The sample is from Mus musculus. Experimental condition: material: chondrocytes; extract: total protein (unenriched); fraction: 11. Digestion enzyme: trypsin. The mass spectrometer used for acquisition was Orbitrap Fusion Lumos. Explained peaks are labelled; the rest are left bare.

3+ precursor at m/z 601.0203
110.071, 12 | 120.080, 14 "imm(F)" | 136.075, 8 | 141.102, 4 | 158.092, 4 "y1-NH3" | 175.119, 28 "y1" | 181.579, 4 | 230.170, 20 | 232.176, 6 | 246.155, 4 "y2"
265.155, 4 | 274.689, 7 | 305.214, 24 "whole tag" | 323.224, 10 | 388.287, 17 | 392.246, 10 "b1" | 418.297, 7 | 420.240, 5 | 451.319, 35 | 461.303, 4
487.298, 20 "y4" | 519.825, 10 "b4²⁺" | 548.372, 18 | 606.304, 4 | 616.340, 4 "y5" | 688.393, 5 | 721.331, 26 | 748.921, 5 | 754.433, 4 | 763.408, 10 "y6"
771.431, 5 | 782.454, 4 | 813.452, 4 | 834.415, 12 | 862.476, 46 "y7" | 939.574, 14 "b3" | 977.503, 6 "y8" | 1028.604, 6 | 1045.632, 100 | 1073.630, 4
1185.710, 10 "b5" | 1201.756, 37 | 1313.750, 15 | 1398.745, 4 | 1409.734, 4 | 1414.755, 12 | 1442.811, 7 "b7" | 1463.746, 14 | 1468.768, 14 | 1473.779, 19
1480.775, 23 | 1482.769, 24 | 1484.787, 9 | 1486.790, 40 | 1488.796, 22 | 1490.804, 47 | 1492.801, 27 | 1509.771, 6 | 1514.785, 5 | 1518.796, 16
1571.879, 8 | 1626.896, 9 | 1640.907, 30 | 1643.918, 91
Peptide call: [TMTpro]-SK[TMTpro]DVFEQLAR (0.99)
Theoretical neutral mass: 1800.0391 Da; Share of listed intensity explained: 21%; Protein's organism: Mus musculus